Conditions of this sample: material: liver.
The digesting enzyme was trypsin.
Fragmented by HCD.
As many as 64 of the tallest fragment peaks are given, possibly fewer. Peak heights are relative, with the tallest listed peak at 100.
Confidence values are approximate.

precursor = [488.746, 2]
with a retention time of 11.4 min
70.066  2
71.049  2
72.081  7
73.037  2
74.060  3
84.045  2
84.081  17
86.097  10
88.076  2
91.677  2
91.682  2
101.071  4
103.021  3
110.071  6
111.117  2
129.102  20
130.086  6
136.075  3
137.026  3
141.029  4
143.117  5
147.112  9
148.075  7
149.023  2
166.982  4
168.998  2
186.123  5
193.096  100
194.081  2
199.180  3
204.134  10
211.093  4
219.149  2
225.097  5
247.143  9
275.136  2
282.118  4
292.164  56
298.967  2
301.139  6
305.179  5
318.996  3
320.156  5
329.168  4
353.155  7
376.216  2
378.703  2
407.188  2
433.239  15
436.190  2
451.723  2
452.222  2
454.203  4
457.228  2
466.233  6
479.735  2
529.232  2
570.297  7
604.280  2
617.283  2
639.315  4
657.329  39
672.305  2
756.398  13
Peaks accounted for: {"y1 +K": 147.112, "y2 +G": 204.134, "y3 +T": 305.179, "y4 +A": 376.216, "y5 +G": 433.239, "y6 +H": 570.297, "y7 +S": 657.329, "y7++": 329.168, "y8 +V": 756.398, "y8++": 378.703, "b2 +(cam)-YV": 320.156, "b3 +S": 407.188, "b5++ +HG": 301.139, "b6 +A": 672.305, "y1-H2O": 129.102, "y1-NH3": 130.086, "y2-H2O": 186.123, "y7-H2O": 639.315, "a1": 193.096, "a2": 292.164, "p-H2O++": 479.735, "internal SH": 225.097, "internal SHG": 282.118, "internal SHGA": 353.155, "immonium V": 72.081, "immonium T": 74.060, "immonium K-NH3": 84.081, "immonium H": 110.071, "immonium Y": 136.075}
Peptide call: (cam)-YVSHGATGK
How sure: 85%
Chemical formula: C42H65N13O14
Calculated mass: 975.4774 Da
Explained intensity: 77%
Precursor neutral mass: 975.477 Da
Residues whose order the peaks leave open: none